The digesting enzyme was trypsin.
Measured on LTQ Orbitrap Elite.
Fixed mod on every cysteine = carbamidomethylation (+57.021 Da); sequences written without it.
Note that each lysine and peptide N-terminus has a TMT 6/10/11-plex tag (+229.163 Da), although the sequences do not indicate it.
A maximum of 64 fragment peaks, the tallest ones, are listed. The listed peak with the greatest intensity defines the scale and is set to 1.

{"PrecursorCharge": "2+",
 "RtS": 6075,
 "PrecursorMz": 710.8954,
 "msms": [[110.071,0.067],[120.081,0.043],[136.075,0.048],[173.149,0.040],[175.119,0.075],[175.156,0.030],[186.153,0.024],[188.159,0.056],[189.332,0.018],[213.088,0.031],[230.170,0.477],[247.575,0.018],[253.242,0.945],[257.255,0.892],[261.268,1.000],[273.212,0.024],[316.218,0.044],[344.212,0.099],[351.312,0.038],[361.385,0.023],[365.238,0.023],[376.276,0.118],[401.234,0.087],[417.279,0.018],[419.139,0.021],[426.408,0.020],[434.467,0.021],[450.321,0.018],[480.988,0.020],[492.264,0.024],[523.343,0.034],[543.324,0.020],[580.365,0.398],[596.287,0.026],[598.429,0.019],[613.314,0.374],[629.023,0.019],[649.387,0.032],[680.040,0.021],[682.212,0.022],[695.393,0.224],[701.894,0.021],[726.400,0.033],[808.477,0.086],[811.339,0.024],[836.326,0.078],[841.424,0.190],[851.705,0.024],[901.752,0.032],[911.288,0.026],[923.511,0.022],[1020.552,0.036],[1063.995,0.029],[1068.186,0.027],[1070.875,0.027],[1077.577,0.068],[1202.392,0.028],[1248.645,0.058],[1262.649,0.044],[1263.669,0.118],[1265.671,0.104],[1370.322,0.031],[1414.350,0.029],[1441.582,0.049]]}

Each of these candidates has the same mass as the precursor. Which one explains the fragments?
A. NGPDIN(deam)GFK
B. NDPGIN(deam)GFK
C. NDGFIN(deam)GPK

Choice A, NGPDIN(deam)GFK. Matched b and y ions: 13 for A, 10 for B and 3 for C.

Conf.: 0.99
Peak labels:
* 376.276 = y1
* 523.343 = y2
* 580.365 = y3
* 695.393 = y4
* 808.477 = y5
* 923.511 = y6
* 1020.552 = y7
* 1077.577 = y8
* 344.212 = b1
* 401.234 = b2
* 613.314 = b4
* 726.400 = b5
* 841.424 = b6
* 596.287 = b4-NH3
* 316.218 = a1
* 701.894 = p-H2O 2+
* 120.081 = imm F
* 230.170 = intact tag